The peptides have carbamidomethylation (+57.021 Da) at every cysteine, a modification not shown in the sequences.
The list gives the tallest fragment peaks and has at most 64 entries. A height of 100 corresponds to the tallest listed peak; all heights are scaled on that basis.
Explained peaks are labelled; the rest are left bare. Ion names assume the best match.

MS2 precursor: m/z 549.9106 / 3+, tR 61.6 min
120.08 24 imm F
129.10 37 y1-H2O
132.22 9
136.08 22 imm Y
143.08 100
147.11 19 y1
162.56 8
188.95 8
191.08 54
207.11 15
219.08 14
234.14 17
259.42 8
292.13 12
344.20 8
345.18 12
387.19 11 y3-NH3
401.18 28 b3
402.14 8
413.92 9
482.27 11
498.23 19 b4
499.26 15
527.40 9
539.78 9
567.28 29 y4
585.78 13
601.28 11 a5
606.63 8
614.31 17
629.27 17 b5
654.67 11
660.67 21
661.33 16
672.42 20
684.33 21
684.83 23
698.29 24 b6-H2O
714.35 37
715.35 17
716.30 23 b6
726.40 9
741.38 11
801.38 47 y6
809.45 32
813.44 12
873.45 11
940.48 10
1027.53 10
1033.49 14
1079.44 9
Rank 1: ERDPMSMSFYQEK (0.99)
Mods: none; Elemental formula: C70H106N18O24S2; Calculated monoisotopic mass: 1646.7069 Da; Intensity explained: 32%; Protein match: Microtubule-associated protein 1A-like (LOC113508695, A0A7E5X2Y6); Taxon: Trichoplusia ni; Observed mass: 1646.710 Da

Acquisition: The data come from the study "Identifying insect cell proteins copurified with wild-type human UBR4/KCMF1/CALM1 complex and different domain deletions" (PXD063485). This one is from Trichoplusia ni. Complexes overexpressed in High Five cells, purified by HisTrap and size-exclusion chromatography; in-solution urea denaturation, DTT/IAA, digestion with trypsin, LysC or AspN (semi-specific N-terminal search); Orbitrap Exploris 480. The digest was prepared with trypsin. Instrument used: Orbitrap Exploris 480. Fragmentation used: HCD.